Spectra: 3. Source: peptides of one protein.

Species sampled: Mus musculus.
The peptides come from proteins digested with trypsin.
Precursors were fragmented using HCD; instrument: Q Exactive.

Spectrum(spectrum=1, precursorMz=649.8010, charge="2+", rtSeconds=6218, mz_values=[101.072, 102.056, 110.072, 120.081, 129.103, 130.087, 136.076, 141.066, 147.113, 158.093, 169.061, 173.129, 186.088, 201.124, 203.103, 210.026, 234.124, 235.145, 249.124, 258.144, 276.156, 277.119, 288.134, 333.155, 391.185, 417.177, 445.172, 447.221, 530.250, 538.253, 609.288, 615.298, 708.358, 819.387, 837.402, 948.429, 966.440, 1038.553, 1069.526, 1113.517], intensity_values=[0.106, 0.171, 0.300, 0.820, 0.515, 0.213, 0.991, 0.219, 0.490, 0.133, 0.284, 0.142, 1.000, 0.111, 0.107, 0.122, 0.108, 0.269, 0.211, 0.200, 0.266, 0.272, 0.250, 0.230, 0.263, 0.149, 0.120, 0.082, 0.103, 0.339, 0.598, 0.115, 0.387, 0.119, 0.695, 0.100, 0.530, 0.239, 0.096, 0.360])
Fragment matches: 147.113 (y1+ +K), 276.156 (y2+ +E), 391.185 (y3+ +D), 538.253 (y4+ +F), 609.288 (y5+ +A), 708.358 (y6+ +V), 837.402 (y7+ +E), 966.440 (y8+ +E), 1113.517 (y9+ +F), 186.088 (b2+ +AN), 333.155 (b3+ +F), 129.103 (y1-H2O+), 130.087 (y1-NH3+), 258.144 (y2-H2O+), 819.387 (y7-H2O+), 948.429 (y8-H2O+), 169.061 (b2-NH3+), 445.172 (b4-NH3+), 158.093 (a2+), 249.124 (FE-CO internal), 277.119 (FE internal), 102.056 (immonium E), 120.081 (immonium F)
Proposed peptides:
#1 ANFEEVAFDEK	99%

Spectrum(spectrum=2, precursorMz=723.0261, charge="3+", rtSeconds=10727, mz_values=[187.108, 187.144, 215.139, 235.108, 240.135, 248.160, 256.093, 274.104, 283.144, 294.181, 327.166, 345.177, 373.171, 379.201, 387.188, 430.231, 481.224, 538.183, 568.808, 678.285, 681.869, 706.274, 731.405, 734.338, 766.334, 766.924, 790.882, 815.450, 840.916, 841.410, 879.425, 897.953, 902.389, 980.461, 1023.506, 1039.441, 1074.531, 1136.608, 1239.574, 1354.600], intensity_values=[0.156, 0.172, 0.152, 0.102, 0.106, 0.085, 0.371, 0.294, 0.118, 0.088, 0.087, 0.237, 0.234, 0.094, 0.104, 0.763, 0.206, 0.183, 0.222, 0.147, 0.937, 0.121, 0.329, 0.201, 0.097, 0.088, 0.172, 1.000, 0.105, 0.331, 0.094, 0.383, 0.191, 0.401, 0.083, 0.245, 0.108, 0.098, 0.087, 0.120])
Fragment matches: 248.160 (y2+ +TK), 379.201 (y3+ +M), 766.334 (y6+ +EEE), 980.461 (y8+ +TL), 681.869 (y11++ +RLI), 731.405 (y12++ +V), 766.924 (y13++ +A), 815.450 (y14++ +P), 387.188 (b3+ +KEE), 538.183 (b4+ +C[+47.9847]), 706.274 (b6+ +PA), 481.224 (b8++ +VR), 1074.531 (b9+ +L), 240.135 (b2-H2O+), 187.144 (IT-CO internal), 215.139 (IT internal)
Proposed peptides:
#1 KEEC[+47.9847]PAVRLITLEEEMTK	90%

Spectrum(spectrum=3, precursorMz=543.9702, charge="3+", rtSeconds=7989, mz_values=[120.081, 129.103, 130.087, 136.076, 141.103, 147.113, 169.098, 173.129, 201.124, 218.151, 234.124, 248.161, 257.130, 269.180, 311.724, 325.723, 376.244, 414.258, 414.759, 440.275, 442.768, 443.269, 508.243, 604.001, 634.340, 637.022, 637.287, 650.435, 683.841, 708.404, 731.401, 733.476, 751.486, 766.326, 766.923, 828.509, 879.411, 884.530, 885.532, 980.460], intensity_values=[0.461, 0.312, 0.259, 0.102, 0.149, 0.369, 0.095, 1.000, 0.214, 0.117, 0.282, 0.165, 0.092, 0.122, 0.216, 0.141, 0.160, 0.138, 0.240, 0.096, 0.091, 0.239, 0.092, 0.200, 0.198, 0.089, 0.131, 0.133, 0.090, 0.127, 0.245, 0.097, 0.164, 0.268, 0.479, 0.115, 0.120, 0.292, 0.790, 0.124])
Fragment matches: 147.113 (y1+ +K), 248.161 (y2+ +T), 508.243 (y4+ +EM), 637.287 (y5+ +E), 766.326 (y6+ +E), 879.411 (y7+ +L), 980.460 (y8+ +T), 731.401 (y12++), 766.923 (y13++ +A), 169.098 (b2+ +PA), 269.180 (b5++ +VRL), 650.435 (b6+ +I), 325.723 (b6++), 751.486 (b7+ +T), 376.244 (b7++), 129.103 (y1-H2O+), 130.087 (y1-NH3+), 733.476 (b7-H2O+), 141.103 (a2+)
Proposed peptides:
#1 PAVRLITLEEEMTK	99%

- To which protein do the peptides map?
  Protein disulfide-isomerase (P4hb, P09103).

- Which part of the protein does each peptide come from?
  KEECPAVRLITLEEEMTK (311-328), PAVRLITLEEEMTK (315-328), ANFEEVAFDEK (377-387).

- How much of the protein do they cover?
  Of the 509 residues in the protein, the peptides cover 29, or 6%.